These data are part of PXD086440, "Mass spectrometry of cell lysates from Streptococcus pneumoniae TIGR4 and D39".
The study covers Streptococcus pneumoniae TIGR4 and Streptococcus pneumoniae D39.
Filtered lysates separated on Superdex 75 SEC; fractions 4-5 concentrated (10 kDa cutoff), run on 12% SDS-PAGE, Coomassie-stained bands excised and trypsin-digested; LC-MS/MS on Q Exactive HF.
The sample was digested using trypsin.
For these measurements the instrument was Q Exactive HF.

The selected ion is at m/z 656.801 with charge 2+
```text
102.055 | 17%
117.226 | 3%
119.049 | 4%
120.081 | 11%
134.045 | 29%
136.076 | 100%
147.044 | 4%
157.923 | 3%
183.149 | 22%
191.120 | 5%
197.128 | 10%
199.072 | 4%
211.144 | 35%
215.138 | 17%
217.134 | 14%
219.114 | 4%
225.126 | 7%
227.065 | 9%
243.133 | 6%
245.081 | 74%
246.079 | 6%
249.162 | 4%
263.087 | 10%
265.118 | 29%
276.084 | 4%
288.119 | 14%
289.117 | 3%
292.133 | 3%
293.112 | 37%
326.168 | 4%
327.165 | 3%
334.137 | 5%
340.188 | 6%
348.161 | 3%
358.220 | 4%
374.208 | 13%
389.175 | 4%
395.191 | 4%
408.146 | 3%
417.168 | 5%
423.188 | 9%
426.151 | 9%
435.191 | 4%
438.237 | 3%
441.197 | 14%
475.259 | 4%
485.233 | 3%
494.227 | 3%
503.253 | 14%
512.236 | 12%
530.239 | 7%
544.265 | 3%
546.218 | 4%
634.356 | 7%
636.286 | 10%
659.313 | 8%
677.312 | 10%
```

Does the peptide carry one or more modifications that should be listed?
None.

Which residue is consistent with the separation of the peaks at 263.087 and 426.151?
Delta = 163.064; match: tyrosine (Y) (residue mass 163.063).

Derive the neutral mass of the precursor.
Mass (neutral) 1311.587 Da, computed as (m/z − 1.00728) × 2.

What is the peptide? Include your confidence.
ELTDAFPLYED (very strong)

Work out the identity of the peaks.
y1 = 134.045; y2 = 263.087; y3 = 426.151; y5 = 636.286; b2 = 243.133; b5 = 530.239; b6 = 677.312; b2-H2O = 225.126; b3-H2O = 326.168; b4-H2O = 441.197; b5-H2O = 512.236; a1 = 102.055; a2 = 215.138; internal PL-CO = 183.149; internal AF-CO = 191.120; internal PL = 211.144; internal AF = 219.114; internal YE-CO = 265.118; internal TDA = 288.119; internal YE = 293.112; internal DAF = 334.137; internal PLY = 374.208; imm. F = 120.081; imm. Y = 136.076